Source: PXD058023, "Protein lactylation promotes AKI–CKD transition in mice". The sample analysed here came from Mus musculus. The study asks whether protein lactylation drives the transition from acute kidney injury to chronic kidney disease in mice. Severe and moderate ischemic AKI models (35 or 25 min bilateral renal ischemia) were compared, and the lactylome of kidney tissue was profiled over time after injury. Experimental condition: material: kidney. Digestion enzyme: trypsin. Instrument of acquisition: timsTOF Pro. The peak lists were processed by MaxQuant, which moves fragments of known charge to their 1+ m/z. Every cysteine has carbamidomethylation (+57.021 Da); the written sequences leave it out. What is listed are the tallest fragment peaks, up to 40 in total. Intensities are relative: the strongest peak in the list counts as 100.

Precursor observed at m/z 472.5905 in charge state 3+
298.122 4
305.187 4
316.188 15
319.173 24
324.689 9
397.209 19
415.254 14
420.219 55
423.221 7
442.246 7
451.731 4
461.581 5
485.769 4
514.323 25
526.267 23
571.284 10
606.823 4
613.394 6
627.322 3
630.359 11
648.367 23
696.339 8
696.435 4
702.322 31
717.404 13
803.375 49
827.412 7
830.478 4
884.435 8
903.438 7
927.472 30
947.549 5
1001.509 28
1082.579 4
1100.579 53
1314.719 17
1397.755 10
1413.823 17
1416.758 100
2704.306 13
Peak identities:
- 305.187: y3 +SAK
- 442.246: y4 +H
- 571.284: y5 +E
- 702.322: y6 +M
- 803.375: y7 +T
- 451.731: y8^2+ +V
- 1001.509: y9 +V
- 1100.579: y10 +V
- 1314.719: y11 +K(hib)
- 316.188: b2 +TK(hib)
- 415.254: b3 +V
- 514.323: b4 +V
- 613.394: b5 +V
- 884.435: y8-H2O
- 1082.579: y10-H2O
- 696.435: b6-H2O
Candidate: TK(hib)VVVTMEHSAK
Probability correct: 0.90
Elemental formula: C61H106N16O20S
Bond coverage: 9 of 11
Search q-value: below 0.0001
Observed mass: 1414.750 Da
Residues whose order the peaks leave open: S10-K12